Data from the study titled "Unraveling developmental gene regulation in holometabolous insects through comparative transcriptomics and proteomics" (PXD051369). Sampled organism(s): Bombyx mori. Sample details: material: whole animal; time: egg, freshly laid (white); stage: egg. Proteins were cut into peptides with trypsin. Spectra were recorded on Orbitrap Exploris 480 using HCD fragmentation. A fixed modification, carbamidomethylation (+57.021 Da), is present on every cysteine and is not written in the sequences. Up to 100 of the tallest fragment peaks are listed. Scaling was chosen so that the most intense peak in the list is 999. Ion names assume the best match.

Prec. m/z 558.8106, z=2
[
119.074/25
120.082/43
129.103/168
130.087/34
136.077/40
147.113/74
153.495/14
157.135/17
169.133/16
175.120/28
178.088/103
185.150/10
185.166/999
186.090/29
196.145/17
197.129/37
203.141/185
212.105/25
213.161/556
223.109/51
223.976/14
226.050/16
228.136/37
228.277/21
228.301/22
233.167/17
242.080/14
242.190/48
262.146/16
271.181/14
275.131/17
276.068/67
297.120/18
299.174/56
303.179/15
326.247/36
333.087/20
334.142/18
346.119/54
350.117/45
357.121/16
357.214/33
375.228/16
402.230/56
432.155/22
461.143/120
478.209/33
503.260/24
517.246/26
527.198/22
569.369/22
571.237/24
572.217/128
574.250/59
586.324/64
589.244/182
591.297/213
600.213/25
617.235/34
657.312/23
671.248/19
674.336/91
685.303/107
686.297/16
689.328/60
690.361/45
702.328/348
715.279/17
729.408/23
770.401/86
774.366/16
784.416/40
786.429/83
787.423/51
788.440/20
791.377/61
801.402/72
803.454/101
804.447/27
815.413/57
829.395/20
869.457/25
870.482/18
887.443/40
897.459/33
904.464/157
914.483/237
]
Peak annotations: 185.166 = a2, 186.090 = int(GQ), 203.141 = y2, 213.161 = b2, 242.190 = int(IK), 276.068 = int(DC), 299.174 = int(GQI), 326.247 = b3, 333.087 = int(DCG), 346.119 = int(CGQ), 357.214 = int(IKD), 517.246 = int(IKDC), 569.369 = b5, 729.408 = b6, 786.429 = b7, 791.377 = y7, 887.443 = y8-NH3, 897.459 = b8-NH3, 904.464 = y8, 914.483 = b8
Ranking:
1) IVIKDCGQIA [98%]
Mods: only the fixed ones
Mass error: +5.2 ppm
Intensity explained: 46%
Bonds covered: 6 of 9
Precursor neutral mass: 1115.607 Da